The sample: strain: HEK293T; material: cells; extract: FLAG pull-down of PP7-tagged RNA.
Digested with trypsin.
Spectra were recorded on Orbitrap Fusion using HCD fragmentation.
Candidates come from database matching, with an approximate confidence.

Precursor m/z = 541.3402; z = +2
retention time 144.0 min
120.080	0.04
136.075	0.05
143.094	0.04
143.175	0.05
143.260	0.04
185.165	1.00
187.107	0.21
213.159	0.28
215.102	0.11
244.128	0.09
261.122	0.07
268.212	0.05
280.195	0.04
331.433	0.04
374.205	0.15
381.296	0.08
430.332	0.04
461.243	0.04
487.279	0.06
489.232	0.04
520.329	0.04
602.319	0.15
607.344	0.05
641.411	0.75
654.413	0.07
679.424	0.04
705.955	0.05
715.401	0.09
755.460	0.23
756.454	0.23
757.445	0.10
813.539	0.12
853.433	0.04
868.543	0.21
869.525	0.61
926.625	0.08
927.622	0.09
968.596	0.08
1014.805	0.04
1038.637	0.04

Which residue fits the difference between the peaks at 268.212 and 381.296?
gap=113.084; residue=leucine or isoleucine (L/I); residue mass=113.084

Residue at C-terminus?
That is lysine (K).

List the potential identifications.
LVLDPYLLK(+8.01) (99%)

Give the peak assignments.
268.212 y2, 381.296 y3, 641.411 y5, 869.525 y7, 968.596 y8, 213.159 b2, 185.165 a2, 261.122 PY internal, 374.205 PYL internal, 489.232 LDPY internal, 136.075 immonium Y

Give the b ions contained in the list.
b2.

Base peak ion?
It is a2 at m/z 185.165: the first 2 residues (LV), charge 1+, minus CO.

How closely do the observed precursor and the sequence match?
With a calculated m/z of 541.3410, the error comes to -1.5 ppm.

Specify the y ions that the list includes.
y2, y3, y5, y7 and y8.